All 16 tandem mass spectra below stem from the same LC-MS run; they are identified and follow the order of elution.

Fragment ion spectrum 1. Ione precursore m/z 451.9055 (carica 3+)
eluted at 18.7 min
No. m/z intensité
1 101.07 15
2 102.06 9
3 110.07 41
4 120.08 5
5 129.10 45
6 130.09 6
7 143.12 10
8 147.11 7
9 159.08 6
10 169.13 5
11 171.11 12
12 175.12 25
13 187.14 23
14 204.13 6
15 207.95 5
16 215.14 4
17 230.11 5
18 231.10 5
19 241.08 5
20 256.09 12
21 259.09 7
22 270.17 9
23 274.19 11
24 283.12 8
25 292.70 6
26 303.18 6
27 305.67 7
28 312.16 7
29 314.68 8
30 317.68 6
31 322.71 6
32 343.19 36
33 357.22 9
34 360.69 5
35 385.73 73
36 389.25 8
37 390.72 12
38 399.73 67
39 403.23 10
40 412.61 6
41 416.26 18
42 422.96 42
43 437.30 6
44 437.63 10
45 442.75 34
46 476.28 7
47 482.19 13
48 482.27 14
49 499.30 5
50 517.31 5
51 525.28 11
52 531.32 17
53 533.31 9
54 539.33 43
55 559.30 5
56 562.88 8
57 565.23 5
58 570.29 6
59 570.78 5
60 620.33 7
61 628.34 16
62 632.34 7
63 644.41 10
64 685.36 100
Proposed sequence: TLKEFDSGSGKGK (prob. 0.90)
Precursor mass error: +0.8 ppm; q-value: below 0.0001
Peak annotations:
  147.11 y1 +K
  204.13 y2 +G
  389.25 y4 +GK
  476.28 y5 +S
  533.31 y6 +G
  620.33 y7 +S
  570.29 y11^2+
  215.14 b2 +TL
  129.10 y1-H2O
  130.09 y1-NH3
  187.14 a2
  102.06 immonium E
  120.08 immonium F

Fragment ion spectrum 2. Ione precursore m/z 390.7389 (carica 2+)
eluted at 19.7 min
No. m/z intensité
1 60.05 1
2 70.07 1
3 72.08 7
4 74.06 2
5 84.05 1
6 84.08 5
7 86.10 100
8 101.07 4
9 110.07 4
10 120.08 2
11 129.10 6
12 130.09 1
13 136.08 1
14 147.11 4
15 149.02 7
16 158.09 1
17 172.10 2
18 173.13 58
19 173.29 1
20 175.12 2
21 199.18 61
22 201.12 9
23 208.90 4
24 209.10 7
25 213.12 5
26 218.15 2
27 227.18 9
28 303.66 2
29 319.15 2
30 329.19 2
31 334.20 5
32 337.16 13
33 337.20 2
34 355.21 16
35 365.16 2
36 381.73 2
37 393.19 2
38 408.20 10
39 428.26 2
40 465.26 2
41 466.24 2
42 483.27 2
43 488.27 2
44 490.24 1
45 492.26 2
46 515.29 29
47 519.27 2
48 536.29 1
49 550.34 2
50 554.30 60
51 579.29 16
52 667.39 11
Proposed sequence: LIAQHAK (prob. 0.99)
Precursor mass error: -2.7 ppm; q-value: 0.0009
Peak annotations:
  147.11 y1 +K
  218.15 y2 +A
  355.21 y3 +H
  483.27 y4 +Q
  554.30 y5 +A
  667.39 y6 +I
  334.20 y6^2+
  227.18 b2 +LI
  129.10 y1-H2O
  130.09 y1-NH3
  201.12 y2-NH3
  337.20 y3-H2O
  465.26 y4-H2O
  466.24 y4-NH3
  199.18 a2
  381.73 precursor-H2O^2+
  209.10 HA internal
  337.16 AQH internal
  408.20 AQHA internal
  84.05 immonium Q-NH3
  84.08 immonium K-NH3
  86.10 immonium L/I
  101.07 immonium Q
  110.07 immonium H

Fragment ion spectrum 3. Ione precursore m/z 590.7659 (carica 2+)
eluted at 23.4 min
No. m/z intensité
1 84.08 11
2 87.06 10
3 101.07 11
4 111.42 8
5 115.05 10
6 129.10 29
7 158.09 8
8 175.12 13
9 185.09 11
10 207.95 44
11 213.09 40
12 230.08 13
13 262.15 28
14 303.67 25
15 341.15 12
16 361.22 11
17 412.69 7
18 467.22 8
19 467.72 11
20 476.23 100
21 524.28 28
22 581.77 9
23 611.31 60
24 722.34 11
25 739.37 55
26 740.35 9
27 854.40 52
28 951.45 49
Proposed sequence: GGDPDQSYVSR (prob. 0.99)
Precursor mass error: +1.4 ppm; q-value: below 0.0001
Peak annotations:
  175.12 y1 +R
  262.15 y2 +S
  361.22 y3 +V
  524.28 y4 +Y
  611.31 y5 +S
  739.37 y6 +Q
  854.40 y7 +D
  951.45 y8 +P
  476.23 y8^2+
  115.05 b2 +GG
  230.08 b3 +D
  158.09 y1-NH3
  722.34 y6-NH3
  467.22 y8-H2O^2+
  467.72 y8-NH3^2+
  87.06 a2
  185.09 DP-CO internal
  213.09 DP internal
  341.15 PDQ internal
  101.07 immonium Q

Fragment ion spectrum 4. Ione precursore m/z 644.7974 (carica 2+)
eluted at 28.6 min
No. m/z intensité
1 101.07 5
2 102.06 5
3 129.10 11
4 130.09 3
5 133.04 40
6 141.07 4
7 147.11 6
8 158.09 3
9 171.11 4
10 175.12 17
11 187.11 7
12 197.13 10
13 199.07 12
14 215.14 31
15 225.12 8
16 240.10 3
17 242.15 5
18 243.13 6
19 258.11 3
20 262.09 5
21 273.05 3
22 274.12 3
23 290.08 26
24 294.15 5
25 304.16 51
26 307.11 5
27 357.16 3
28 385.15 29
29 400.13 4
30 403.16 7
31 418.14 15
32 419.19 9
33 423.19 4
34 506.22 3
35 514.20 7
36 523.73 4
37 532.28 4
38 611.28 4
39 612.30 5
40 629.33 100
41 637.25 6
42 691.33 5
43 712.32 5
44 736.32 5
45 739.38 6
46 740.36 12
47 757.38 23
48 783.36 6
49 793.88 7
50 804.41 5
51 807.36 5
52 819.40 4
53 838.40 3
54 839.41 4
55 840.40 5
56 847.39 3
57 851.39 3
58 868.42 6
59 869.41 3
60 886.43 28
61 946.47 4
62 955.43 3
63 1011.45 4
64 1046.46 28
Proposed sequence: ELC[Carbamidomethyl]EQPLDER (prob. 0.99)
Precursor mass error: +2.9 ppm; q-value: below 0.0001
Peak annotations:
  175.12 y1 +R
  304.16 y2 +E
  419.19 y3 +D
  629.33 y5 +PL
  757.38 y6 +Q
  886.43 y7 +E
  1046.46 y8 +C[Carbamidomethyl]
  523.73 y8^2+
  243.13 b2 +EL
  403.16 b3 +C[Carbamidomethyl]
  158.09 y1-NH3
  612.30 y5-NH3
  739.38 y6-H2O
  740.36 y6-NH3
  868.42 y7-H2O
  869.41 y7-NH3
  225.12 b2-H2O
  385.15 b3-H2O
  514.20 b4-H2O
  102.06 a1
  215.14 a2
  240.10 EQ-H2O internal
  258.11 EQ internal
  262.09 C[Carbamidomethyl]E-CO internal
  274.12 LC[Carbamidomethyl] internal
  290.08 C[Carbamidomethyl]E internal
  400.13 C[Carbamidomethyl]EQ-H2O internal
  418.14 C[Carbamidomethyl]EQ internal
  101.07 immonium Q
  133.04 immonium C(cam)

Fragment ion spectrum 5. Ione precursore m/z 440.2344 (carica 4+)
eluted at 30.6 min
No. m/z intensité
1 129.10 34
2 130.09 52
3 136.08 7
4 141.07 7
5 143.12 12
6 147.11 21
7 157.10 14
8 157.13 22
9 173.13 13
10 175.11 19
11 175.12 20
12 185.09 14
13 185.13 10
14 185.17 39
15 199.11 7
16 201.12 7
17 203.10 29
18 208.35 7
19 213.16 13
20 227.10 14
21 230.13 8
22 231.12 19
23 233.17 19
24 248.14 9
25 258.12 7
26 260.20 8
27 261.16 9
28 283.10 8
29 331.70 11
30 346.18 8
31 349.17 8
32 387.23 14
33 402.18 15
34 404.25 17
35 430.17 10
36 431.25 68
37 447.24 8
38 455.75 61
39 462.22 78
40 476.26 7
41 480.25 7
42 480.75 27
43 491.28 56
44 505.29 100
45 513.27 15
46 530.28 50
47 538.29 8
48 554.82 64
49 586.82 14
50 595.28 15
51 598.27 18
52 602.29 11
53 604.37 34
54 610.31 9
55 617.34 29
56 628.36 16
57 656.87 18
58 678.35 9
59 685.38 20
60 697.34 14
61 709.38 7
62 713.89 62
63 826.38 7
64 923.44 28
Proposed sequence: TTEGGGFVVHRPFPTR (prob. 0.99)
Precursor mass error: +4.3 ppm; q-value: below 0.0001
Peak annotations:
  175.12 y1 +R
  617.34 y5
  387.23 y6^2+ +R
  455.75 y7^2+ +H
  505.29 y8^2+ +V
  554.82 y9^2+ +V
  628.36 y10^2+ +F
  656.87 y11^2+ +G
  685.38 y12^2+ +G
  713.89 y13^2+ +G
  476.26 y13^3+
  203.10 b2 +TT
  447.24 y7-NH3^2+
  185.09 b2-H2O
  175.11 a2

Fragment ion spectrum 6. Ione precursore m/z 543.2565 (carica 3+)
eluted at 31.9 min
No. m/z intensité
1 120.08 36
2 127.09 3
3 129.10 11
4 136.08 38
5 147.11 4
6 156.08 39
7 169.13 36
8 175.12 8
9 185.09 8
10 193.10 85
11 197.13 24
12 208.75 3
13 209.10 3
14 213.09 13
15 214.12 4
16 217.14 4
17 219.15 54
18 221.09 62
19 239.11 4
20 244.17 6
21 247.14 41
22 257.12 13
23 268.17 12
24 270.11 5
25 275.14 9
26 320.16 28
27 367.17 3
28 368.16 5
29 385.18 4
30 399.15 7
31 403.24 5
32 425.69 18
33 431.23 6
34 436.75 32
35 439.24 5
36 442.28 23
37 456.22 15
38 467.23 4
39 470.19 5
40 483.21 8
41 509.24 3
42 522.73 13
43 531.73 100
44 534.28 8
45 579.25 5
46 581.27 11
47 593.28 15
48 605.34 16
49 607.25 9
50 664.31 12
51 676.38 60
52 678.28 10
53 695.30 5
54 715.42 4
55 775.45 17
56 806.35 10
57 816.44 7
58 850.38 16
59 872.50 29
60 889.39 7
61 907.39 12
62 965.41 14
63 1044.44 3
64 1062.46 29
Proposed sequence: GYVFVPDGEAHAQTH (prob. 0.99)
Precursor mass error: +3.1 ppm; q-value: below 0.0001
Peak annotations:
  156.08 y1 +H
  257.12 y2 +T
  385.18 y3 +Q
  193.10 y3^2+
  456.22 y4 +A
  593.28 y5 +H
  664.31 y6 +A
  850.38 y8 +GE
  425.69 y8^2+
  965.41 y9 +D
  483.21 y9^2+
  1062.46 y10 +P
  531.73 y10^2+
  581.27 y11^2+ +V
  221.09 b2 +GY
  320.16 b3 +V
  467.23 b4 +F
  239.11 y2-H2O
  367.17 y3-H2O
  368.16 y3-NH3
  522.73 y10-H2O^2+
  439.24 a4
  169.13 VP-CO internal
  185.09 PD-CO internal
  197.13 VP internal
  209.10 AH internal
  213.09 PD internal
  219.15 VF-CO internal
  247.14 VF internal
  270.11 PDG internal
  399.15 PDGE internal
  470.19 PDGEA internal
  607.25 PDGEAH internal
  120.08 immonium F
  136.08 immonium Y

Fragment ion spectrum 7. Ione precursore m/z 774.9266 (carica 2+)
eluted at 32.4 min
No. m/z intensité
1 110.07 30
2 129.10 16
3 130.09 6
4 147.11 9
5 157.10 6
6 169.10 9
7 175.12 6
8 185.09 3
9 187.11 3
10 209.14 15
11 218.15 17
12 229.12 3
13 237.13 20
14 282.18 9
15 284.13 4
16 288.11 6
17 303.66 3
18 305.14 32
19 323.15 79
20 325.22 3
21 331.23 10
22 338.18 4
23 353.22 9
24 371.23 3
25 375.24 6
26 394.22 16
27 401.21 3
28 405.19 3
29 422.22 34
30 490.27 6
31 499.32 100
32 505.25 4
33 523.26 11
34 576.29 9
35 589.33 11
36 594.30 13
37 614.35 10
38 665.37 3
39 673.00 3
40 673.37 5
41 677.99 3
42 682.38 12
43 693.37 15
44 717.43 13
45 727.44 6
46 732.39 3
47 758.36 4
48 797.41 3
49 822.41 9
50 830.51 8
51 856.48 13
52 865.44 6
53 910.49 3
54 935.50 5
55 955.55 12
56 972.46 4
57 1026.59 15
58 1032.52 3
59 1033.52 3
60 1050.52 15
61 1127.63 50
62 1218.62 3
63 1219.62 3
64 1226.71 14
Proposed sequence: AQHVTAVDIDPAIAK (prob. 0.90)
Precursor mass error: +5.1 ppm; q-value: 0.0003
Peak annotations:
  147.11 y1 +K
  218.15 y2 +A
  331.23 y3 +I
  499.32 y5 +PA
  614.35 y6 +D
  727.44 y7 +I
  822.41 b8
  935.50 b9 +I
  1050.52 b10 +D
  1218.62 b12 +PA
  129.10 y1-H2O
  130.09 y1-NH3
  1032.52 b10-H2O
  282.18 PAI internal
  284.13 DPA internal
  338.18 HVT internal
  353.22 PAIA internal
  371.23 VTAV internal
  110.07 immonium H
  1033.52 b10-H2O 13C
  1219.62 b12 13C
Likely also present: SPDGSVEHTGDNRTGAGDGDDEVIKVDLSR/4 at m/z 775.36, with y1 175.12, b2 185.09, y3 375.24, y4 490.27, y5 589.33, y6 717.43, y7 830.51

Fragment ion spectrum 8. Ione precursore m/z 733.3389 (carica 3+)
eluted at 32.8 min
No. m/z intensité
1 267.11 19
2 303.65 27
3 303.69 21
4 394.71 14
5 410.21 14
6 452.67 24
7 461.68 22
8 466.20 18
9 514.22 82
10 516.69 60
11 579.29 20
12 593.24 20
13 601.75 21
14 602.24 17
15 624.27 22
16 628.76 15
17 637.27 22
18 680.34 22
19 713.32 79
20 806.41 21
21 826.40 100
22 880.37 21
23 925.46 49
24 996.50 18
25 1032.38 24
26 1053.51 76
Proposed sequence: TM[Oxidation]HQM[Oxidation]NEQLGAVLAQHETQ (prob. 0.90)
Precursor mass error: +2.6 ppm; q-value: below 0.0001
Peak annotations:
  514.22 y4
  713.32 y6 +AQ
  826.40 y7 +L
  925.46 y8 +V
  996.50 y9 +A
  452.67 b7^2+
  1032.38 b8 +Q
  516.69 b8^2+
  601.75 b10^2+ +LG
  637.27 b11^2+ +A
  624.27 y5-H2O
  593.24 b10-NH3^2+
  628.76 b11-NH3^2+
  267.11 HE internal
  466.20 AQHE internal

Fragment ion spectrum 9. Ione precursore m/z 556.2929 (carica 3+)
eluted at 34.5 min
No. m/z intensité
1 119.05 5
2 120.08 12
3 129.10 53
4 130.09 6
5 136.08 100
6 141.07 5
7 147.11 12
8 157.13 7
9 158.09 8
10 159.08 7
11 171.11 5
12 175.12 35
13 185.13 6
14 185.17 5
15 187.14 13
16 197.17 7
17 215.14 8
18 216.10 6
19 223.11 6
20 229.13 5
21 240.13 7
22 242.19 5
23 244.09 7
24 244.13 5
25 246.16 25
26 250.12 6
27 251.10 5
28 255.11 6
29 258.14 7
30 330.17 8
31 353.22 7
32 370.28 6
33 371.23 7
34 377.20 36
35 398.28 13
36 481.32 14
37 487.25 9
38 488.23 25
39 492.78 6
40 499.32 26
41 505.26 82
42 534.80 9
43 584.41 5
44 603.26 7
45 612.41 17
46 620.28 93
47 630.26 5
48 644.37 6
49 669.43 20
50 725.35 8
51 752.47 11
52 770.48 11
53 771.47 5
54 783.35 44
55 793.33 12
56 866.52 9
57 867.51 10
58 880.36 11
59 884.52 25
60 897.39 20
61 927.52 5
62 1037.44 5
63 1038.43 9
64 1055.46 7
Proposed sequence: KLGVTLGTNYDQMAR (prob. 0.99)
Precursor mass error: +3.6 ppm; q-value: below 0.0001
Peak annotations:
  175.12 y1 +R
  246.16 y2 +A
  377.20 y3 +M
  505.26 y4 +Q
  620.28 y5 +D
  783.35 y6 +Y
  897.39 y7 +N
  1055.46 y9 +GT
  242.19 b2 +KL
  398.28 b4 +GV
  499.32 b5 +T
  612.41 b6 +L
  669.43 b7 +G
  770.48 b8 +T
  884.52 b9 +N
  158.09 y1-NH3
  229.13 y2-NH3
  487.25 y4-H2O
  488.23 y4-NH3
  603.26 y5-NH3
  880.36 y7-NH3
  1037.44 y9-H2O
  1038.43 y9-NH3
  481.32 b5-H2O
  752.47 b8-H2O
  866.52 b9-H2O
  370.28 a4
  584.41 a6
  141.07 GT-H2O internal
  159.08 GT internal
  171.11 LG internal
  187.14 TL-CO internal
  215.14 TL internal
  216.10 TN internal
  240.13 GVT-H2O internal
  244.09 DQ internal
  258.14 GVT internal
  371.23 LGVT internal
  136.08 immonium Y

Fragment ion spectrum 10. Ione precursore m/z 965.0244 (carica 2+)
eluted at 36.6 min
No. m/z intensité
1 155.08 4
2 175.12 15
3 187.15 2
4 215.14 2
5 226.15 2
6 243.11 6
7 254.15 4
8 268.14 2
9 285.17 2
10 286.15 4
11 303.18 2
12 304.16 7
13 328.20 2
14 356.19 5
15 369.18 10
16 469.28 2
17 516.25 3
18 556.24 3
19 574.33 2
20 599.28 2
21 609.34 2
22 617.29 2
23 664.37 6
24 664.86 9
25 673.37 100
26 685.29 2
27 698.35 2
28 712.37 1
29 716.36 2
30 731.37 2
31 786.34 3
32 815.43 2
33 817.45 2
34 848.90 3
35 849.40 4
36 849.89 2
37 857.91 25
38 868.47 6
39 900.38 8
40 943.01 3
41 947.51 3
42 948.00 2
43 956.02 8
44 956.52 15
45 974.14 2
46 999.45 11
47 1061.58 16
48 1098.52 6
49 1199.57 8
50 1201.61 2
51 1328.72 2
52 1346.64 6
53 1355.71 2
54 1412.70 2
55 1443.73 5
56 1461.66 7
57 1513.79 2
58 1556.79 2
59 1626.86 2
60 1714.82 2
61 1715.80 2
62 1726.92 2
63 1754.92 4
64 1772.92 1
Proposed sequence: GGQLIDQRPFGSVGTIQR (prob. 0.99)
Precursor mass error: +5.9 ppm; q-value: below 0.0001
Peak annotations:
  175.12 y1 +R
  303.18 y2 +Q
  574.33 y5 +GTI
  817.45 y8 +GSV
  1061.58 y10 +PF
  609.34 y11^2+ +R
  673.37 y12^2+ +Q
  243.11 b3 +GGQ
  356.19 b4 +L
  469.28 b5 +I
  712.37 b7 +DQ
  868.47 b8 +R
  1355.71 b13
  1513.79 b15 +GT
  1626.86 b16 +I
  1754.92 b17 +Q
  285.17 y2-H2O
  286.15 y2-NH3
  1328.72 y12-NH3
  664.37 y12-H2O^2+
  664.86 y12-NH3^2+
  1443.73 y13-NH3
  947.51 b9-H2O
  698.35 b14-NH3^2+
  328.20 a4
  956.02 precursor-H2O^2+
  956.52 precursor-NH3^2+
  187.15 TI-CO internal
  215.14 TI internal

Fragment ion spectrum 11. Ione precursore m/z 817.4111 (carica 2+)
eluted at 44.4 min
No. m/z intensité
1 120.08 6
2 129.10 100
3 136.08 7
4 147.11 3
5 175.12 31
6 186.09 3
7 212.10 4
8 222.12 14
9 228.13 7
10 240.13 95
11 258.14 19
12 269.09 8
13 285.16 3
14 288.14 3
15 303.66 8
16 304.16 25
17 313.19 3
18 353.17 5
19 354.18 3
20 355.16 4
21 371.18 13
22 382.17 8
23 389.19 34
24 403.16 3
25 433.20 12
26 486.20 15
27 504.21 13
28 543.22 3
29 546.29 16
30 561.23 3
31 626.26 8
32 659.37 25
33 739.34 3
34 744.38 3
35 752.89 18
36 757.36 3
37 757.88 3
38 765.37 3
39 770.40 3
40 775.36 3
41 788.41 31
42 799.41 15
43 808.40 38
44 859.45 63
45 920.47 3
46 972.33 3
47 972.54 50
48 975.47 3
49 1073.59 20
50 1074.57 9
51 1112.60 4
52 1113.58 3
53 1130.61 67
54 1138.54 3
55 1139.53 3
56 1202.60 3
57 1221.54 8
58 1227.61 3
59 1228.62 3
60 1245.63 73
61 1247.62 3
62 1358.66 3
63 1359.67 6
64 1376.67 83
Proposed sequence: EKMDGTLAELLEER (prob. 0.99)
Precursor mass error: +2.9 ppm; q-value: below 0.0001
Peak annotations:
  175.12 y1 +R
  304.16 y2 +E
  433.20 y3 +E
  546.29 y4 +L
  659.37 y5 +L
  788.41 y6 +E
  859.45 y7 +A
  972.54 y8 +L
  1073.59 y9 +T
  1130.61 y10 +G
  1245.63 y11 +D
  1376.67 y12 +M
  752.89 y13^2+ +K
  258.14 b2 +EK
  389.19 b3 +M
  504.21 b4 +D
  561.23 b5 +G
  775.36 b7 +TL
  1112.60 y10-H2O
  1113.58 y10-NH3
  1227.61 y11-H2O
  1358.66 y12-H2O
  240.13 b2-H2O
  371.18 b3-H2O
  486.20 b4-H2O
  543.22 b5-H2O
  757.36 b7-H2O
  808.40 precursor-H2O^2+
  1228.62 y11-H2O 13C

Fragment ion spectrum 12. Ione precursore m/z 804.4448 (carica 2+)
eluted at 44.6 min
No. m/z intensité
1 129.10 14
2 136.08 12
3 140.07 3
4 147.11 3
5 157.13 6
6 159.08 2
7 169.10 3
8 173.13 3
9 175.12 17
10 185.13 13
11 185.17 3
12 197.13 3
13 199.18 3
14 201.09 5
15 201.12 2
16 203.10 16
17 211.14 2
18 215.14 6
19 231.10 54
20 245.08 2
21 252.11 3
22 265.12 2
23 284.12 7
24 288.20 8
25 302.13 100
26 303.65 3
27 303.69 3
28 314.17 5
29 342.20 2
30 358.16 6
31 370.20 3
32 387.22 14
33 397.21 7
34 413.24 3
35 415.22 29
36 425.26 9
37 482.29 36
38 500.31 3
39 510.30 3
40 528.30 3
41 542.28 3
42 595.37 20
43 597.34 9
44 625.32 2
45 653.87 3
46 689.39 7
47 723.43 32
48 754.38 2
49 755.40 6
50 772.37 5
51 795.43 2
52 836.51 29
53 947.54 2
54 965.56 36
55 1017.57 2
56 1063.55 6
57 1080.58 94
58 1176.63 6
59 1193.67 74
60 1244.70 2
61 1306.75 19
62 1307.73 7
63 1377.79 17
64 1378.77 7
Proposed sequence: TEALLDELQIGHLR (prob. 0.99)
Precursor mass error: +4.5 ppm; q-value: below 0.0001
Peak annotations:
  175.12 y1 +R
  288.20 y2 +L
  425.26 y3 +H
  482.29 y4 +G
  595.37 y5 +I
  723.43 y6 +Q
  836.51 y7 +L
  965.56 y8 +E
  1080.58 y9 +D
  1193.67 y10 +L
  597.34 y10^2+
  1306.75 y11 +L
  653.87 y11^2+
  1377.79 y12 +A
  689.39 y12^2+
  231.10 b2 +TE
  302.13 b3 +A
  415.22 b4 +L
  528.30 b5 +L
  772.37 b7 +DE
  947.54 y8-H2O
  1063.55 y9-NH3
  284.12 b3-H2O
  397.21 b4-H2O
  510.30 b5-H2O
  625.32 b6-H2O
  203.10 a2
  387.22 a4
  500.31 a5
  795.43 precursor-H2O^2+
  157.13 AL-CO internal
  185.13 AL internal
  201.09 EA internal
  245.08 DE internal
  314.17 EAL internal
  342.20 LLD internal
  358.16 LDE internal
  413.24 ALLD internal

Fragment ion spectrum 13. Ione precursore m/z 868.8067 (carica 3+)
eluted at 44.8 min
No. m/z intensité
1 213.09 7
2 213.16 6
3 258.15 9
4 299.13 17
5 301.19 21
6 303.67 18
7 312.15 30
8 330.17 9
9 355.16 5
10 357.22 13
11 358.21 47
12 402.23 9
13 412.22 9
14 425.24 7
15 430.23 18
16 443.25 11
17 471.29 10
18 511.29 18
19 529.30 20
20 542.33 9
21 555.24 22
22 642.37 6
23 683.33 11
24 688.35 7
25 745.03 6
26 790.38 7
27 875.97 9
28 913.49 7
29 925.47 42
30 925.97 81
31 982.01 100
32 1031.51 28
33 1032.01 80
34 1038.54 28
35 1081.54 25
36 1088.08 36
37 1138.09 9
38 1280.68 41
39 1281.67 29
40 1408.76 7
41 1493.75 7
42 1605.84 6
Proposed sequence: TASGIVIPDAAAEKPDQGEVLAIGPGK (prob. 0.90)
Precursor mass error: +6.8 ppm; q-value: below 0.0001
Peak annotations:
  301.19 y3 +PGK
  358.21 y4 +G
  471.29 y5 +I
  542.33 y6 +A
  1280.68 y13
  1408.76 y14 +K
  875.97 y18^2+
  982.01 y20^2+ +PD
  1038.54 y21^2+ +I
  1088.08 y22^2+ +V
  430.23 b5
  529.30 b6 +V
  925.97 b19^2+
  299.13 b4-H2O
  412.22 b5-H2O
  511.29 b6-H2O
  402.23 a5
  213.09 PD internal
  213.16 IV internal
  258.15 EK internal
  355.16 PDAA internal
  425.24 VIPD internal
  555.24 PDAAAE internal

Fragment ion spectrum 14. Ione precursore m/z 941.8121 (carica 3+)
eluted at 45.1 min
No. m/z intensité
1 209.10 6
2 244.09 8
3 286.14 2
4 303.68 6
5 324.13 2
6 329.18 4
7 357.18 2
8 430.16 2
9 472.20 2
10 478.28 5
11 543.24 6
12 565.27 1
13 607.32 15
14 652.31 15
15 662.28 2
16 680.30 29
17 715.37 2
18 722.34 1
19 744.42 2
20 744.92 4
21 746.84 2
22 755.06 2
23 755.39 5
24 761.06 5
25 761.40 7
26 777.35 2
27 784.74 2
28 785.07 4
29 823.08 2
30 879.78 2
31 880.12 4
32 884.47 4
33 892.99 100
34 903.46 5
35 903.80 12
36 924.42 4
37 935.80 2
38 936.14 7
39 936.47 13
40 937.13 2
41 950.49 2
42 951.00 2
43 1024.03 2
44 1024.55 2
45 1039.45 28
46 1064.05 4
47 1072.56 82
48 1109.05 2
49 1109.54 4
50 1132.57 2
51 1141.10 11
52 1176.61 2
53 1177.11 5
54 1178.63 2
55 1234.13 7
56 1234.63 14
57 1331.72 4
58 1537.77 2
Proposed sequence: DAGIDAHPFDPAERPLASLKDEGFVR (prob. 0.99)
Precursor mass error: +5.6 ppm; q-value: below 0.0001
Peak annotations:
  478.28 y4
  607.32 y5 +E
  722.34 y6 +D
  1331.72 y12
  744.42 y13^2+ +R
  892.99 y16^2+ +PAE
  1024.03 y18^2+ +FD
  1072.56 y19^2+ +P
  1141.10 y20^2+ +H
  1176.61 y21^2+ +A
  1234.13 y22^2+ +D
  879.78 y24^3+ +GI
  903.46 y25^3+ +A
  244.09 b3 +DAG
  357.18 b4 +I
  472.20 b5 +D
  543.24 b6 +A
  680.30 b7 +H
  777.35 b8 +P
  924.42 b9 +F
  1039.45 b10 +D
  746.84 b14^2+
  1109.05 b21^2+
  884.47 y16-NH3^2+
  1064.05 y19-NH3^2+
  1132.57 y20-NH3^2+
  329.18 a4
  652.31 a7
  935.80 precursor-H2O^3+
  936.14 precursor-NH3^3+
  209.10 AH internal
  286.14 GID internal
  324.13 DAH internal
  880.12 y24^3+ 13C
  903.80 y25^3+ 13C
  936.47 precursor-NH3^3+ 13C
  1177.11 y21^2+ 13C
  1234.63 y22^2+ 13C

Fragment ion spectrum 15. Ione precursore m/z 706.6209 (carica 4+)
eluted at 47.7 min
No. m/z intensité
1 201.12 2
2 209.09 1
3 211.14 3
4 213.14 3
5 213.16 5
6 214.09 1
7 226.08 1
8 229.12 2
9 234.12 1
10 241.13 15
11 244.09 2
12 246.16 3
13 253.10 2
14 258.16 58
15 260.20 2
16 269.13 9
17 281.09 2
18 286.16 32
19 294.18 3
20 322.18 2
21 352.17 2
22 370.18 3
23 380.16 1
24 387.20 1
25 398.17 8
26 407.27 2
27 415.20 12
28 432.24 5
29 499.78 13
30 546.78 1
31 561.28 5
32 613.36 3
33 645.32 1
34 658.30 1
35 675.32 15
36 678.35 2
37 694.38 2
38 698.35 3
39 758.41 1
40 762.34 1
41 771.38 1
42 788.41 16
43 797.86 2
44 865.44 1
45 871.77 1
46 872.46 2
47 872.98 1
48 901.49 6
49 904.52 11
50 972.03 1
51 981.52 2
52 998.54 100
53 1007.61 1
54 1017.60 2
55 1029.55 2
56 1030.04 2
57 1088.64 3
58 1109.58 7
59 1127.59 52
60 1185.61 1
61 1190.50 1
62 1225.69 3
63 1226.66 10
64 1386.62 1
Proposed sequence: IVENFYDAQHANPVHALPISAFELK (prob. 0.90)
Precursor mass error: +5.4 ppm; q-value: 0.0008
Peak annotations:
  260.20 y2 +LK
  694.38 y6
  904.52 y8 +PI
  1017.60 y9 +L
  1088.64 y10 +A
  1225.69 y11 +H
  613.36 y11^2+
  972.03 y18^2+
  1029.55 y19^2+ +D
  678.35 y24^4+
  213.16 b2 +IV

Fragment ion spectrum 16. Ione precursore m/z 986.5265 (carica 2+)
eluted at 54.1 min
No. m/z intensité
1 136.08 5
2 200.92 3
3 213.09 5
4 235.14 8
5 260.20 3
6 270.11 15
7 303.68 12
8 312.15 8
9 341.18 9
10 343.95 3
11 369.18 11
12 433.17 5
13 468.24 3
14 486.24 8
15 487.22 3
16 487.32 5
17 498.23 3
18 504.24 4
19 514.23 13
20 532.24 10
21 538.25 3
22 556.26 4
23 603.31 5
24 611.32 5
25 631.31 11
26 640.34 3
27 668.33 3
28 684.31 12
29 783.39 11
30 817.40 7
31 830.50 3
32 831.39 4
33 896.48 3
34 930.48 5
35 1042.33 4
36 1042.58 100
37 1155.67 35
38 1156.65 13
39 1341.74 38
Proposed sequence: VYGPDVWLPDETLQVLK (prob. 0.90)
Precursor mass error: +1.6 ppm; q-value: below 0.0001
Peak annotations:
  260.20 y2 +LK
  487.32 y4 +QV
  830.50 y7 +ETL
  1042.58 y9 +PD
  1155.67 y10 +L
  1341.74 y11 +W
  532.24 b5
  631.31 b6 +V
  817.40 b7 +W
  930.48 b8 +L
  514.23 b5-H2O
  235.14 a2
  504.24 a5
  603.31 a6
  213.09 PD internal
  270.11 GPD internal
  312.15 PDV internal
  369.18 GPDV internal
  433.17 YGPD internal
  556.26 PDETL internal
  611.32 PDVWL internal
  136.08 immonium Y

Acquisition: Organism: Burkholderia sp. H5.7(2011). Recorded for this sample: strain: SRS-46; genome: SAMN08567954; material: cells; treatment: untreated (no uranium); dose: 0 µM uranium; time: 1 day; medium: 4 M medium with 0.04% yeast extract. Proteolysis: trypsin. Instrument of acquisition: Q Exactive.